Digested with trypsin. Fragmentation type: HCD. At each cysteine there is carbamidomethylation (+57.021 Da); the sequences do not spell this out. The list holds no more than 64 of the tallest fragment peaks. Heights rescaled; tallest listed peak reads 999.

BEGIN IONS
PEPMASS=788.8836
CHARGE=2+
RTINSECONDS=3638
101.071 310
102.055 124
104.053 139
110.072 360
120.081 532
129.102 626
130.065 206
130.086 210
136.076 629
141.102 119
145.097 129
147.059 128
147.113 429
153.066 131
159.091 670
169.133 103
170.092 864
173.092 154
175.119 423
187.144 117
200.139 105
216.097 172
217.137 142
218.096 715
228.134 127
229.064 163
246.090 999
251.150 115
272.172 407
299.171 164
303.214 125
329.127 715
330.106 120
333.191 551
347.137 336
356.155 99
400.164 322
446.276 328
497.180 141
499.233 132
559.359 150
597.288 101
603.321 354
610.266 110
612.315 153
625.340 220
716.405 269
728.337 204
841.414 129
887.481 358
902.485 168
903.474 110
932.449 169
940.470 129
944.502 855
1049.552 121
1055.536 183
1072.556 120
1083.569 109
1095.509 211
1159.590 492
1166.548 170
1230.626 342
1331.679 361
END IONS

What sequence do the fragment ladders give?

Precursor m/z 788.8836, charge 2+, neutral mass 1575.753 Da.

The y series goes from the C-terminus, and its starting value is water plus a proton (19.018):
y1 147.113: +128.095 = K
y2 333.191: +186.078 = W
y3 446.276: +113.085 = L/I
y4 559.359: +113.083 = L/I
y ion 887.481: +328.122 = residues left unassigned
y ion 944.502: +57.021 = G
y ion 1072.556: +128.054 = Q
y ion 1159.590: +87.034 = S
y ion 1230.626: +71.036 = A
y ion 1331.679: +101.053 = T
From the final y ion to the whole peptide (MH+): 245.08 = a gap, perhaps M + N

b-ion ladder, read starting at the N-terminus, from a single proton (1.007):
b2 246.090: +245.083 = a gap, perhaps M + N
b3 347.137: +101.047 = T

Reading, N- to C-terminus: (245.083 Da)TASQG(328.122 Da)LLWK (unresolved stretches are given as masses). Each L may be isoleucine.

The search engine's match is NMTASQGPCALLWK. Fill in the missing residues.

- NM: calculated 245.083, observed 245.083
- PC(+57.02)A: calculated 328.121, observed 328.122
The whole peptide comes to 1575.754 Da, against 1575.753 measured.

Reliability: firm
Fragment annotation: 147.113: y1; 333.191: y2; 446.276: y3; 559.359: y4; 887.481: y7; 944.502: y8; 1072.556: y9; 1159.590: y10; 1230.626: y11; 1331.679: y12; 246.090: b2; 347.137: b3; 129.102: y1-H2O; 130.086: y1-NH3; 1055.536: y9-NH3; 229.064: b2-NH3; 329.127: b3-H2O; 400.164: b4-H2O; 218.096: a2; 145.097: int. TA-CO; 173.092: int. TA; 216.097: int. SQ; 101.071: imm. Q; 104.053: imm. M; 159.091: imm. W